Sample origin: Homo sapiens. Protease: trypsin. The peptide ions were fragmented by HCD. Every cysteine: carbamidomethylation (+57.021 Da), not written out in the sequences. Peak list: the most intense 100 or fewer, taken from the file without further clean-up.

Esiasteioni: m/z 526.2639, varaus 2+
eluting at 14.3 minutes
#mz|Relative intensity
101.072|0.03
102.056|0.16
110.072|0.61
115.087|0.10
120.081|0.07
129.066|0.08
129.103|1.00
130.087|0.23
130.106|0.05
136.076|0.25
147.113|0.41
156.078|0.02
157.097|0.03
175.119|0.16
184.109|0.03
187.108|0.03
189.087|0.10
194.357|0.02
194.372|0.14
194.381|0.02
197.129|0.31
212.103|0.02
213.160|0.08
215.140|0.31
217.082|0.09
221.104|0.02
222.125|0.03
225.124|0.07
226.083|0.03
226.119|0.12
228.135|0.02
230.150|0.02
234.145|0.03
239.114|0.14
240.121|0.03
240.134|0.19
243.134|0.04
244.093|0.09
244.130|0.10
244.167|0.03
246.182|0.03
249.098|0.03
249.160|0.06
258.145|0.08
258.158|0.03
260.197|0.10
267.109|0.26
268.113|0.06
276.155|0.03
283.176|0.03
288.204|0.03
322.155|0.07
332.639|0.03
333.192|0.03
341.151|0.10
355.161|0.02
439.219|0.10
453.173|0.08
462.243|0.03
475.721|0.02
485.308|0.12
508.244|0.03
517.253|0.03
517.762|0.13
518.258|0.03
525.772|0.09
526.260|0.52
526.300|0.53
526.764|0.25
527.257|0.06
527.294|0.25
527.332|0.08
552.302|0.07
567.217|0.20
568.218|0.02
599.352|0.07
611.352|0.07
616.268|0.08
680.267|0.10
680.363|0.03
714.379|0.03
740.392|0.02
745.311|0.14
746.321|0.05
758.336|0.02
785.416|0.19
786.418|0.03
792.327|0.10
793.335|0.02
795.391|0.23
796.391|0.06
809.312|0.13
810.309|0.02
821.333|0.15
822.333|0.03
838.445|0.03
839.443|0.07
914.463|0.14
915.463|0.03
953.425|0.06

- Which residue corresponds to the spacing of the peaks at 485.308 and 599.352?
  The gap is 114.044, which matches asparagine (N), residue mass 114.043.

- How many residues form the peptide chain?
  Peptide length = 9 residues.

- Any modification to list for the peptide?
  Affirmative: deamidation on N4.

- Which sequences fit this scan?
  HEAN[Deamidated]NPQLK
Match confidence: secure

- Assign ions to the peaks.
  y1 at 147.11, y2 at 260.20, y4 at 485.31, y5 at 599.35, y6 at 714.38, y7 at 785.42, y8 at 914.46, b2 at 267.11, b4 at 453.17, b5 at 567.22, b6^2 at 332.64, b7 at 792.33, y1-18 at 129.10, y1-17 at 130.09, b2-18 at 249.10, a2 at 239.11, prec-18^2 at 517.25, prec^2 at 526.26, imm(Q) at 101.07, imm(E) at 102.06, imm(H) at 110.07, y1-18 iso1 at 130.11, b2 iso1 at 268.11, prec^2 iso1 at 526.76, b5 iso1 at 568.22, y7 iso1 at 786.42, b7 iso1 at 793.34, y8 iso1 at 915.46

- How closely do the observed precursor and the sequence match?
  Theoretical m/z 526.2620; mass error +3.6 ppm.